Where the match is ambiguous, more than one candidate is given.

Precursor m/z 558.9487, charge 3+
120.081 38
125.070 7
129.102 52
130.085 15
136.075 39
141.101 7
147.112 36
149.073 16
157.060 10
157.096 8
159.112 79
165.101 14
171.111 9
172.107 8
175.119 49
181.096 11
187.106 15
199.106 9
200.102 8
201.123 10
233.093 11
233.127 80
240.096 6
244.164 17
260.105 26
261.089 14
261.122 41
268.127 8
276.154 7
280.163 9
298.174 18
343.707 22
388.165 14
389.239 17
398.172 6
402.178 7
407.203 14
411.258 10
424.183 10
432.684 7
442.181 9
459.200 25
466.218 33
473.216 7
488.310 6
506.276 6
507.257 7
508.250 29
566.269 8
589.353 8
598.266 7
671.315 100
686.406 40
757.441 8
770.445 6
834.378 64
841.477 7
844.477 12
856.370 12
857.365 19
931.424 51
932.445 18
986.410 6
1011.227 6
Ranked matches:
* MQQAPSTSSAPTVLEK, probability 99%
Modified residues: none
Formula: C70H119N19O26S
Precursor mass error: -3.1 ppm
Explained intensity: 22%
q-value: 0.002
Protein: Putative Quinol-cytochrome c reductase, cytochrome b subunit (NITMOv2_0735, A0A0K2G872)
Protein positions: 4-19
Measured neutral mass: 1673.824 Da
Residues the ladder does not order: M1-Q2, P5-S8
Fragment matches: 147.112 = y1, 276.154 = y2, 389.239 = y3, 488.310 = y4, 589.353 = y5, 686.406 = y6, 343.707 = y6++, 757.441 = y7, 844.477 = y8, 260.105 = b2, 388.165 = b3, 459.200 = b4, 129.102 = y1-H2O, 130.085 = y1-NH3

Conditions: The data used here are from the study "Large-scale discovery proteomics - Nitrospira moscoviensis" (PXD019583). Sample from Nitrospira moscoviensis. Experimental condition: run type: fraction series; strain: M-1; genome: NZ_CP011801.1; material: cells; medium: NOB mineral salts medium with nitrite; setting: membrane bioreactor, steady state; extract: soluble protein fraction, high pH reversed-phase fractionated; fraction: high pH fraction 3. The peptides result from digestion with trypsin. Data acquired on Q Exactive.